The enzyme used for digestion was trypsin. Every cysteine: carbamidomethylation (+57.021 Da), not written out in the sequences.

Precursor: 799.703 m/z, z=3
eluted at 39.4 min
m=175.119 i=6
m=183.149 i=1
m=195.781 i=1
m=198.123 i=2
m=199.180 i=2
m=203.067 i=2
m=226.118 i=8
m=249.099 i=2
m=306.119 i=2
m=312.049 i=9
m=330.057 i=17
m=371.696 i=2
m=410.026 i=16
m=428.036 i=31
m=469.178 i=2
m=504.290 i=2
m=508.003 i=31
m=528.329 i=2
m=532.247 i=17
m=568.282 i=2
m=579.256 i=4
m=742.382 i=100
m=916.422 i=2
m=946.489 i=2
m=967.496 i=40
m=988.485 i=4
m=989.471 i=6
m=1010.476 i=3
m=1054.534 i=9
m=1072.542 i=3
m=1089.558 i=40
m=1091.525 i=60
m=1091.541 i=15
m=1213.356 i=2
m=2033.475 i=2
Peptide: ALM[+15.9949]VHVGGDNM[+15.9949]ADSPQPLGGGGER
Match confidence: 90%
PTMs: oxidation on M3 and oxidation on M11
Monoisotopic mass: 2396.0849 Da
Backbone bonds with an ion: 7 of 23
Precursor neutral mass: 2396.087 Da
Stretches of unproven order: A1-N10, A12-D13, P15-Q16, P17-L18, G19-E23
What each peak is:
m=175.119 i=6 "y1"
m=183.149 i=1 "none"
m=195.781 i=1 "none"
m=198.123 i=2 "internal PQ-CO"
m=199.180 i=2 "none"
m=203.067 i=2 "internal DS"
m=226.118 i=8 "internal PQ"
m=249.099 i=2 "none"
m=306.119 i=2 "none"
m=312.049 i=9 "none"
m=330.057 i=17 "none"
m=371.696 i=2 "y8²⁺"
m=410.026 i=16 "none"
m=428.036 i=31 "none"
m=469.178 i=2 "none"
m=504.290 i=2 "b5-CH4SO"
m=508.003 i=31 "none"
m=528.329 i=2 "none"
m=532.247 i=17 "y6"
m=568.282 i=2 "none"
m=579.256 i=4 "b11²⁺"
m=742.382 i=100 "y8"
m=916.422 i=2 "none"
m=946.489 i=2 "none"
m=967.496 i=40 "y10"
m=988.485 i=4 "none"
m=989.471 i=6 "none"
m=1010.476 i=3 "b10"
m=1054.534 i=9 "y11"
m=1072.542 i=3 "none"
m=1089.558 i=40 "none"
m=1091.525 i=60 "none"
m=1091.541 i=15 "none"
m=1213.356 i=2 "none"
m=2033.475 i=2 "none"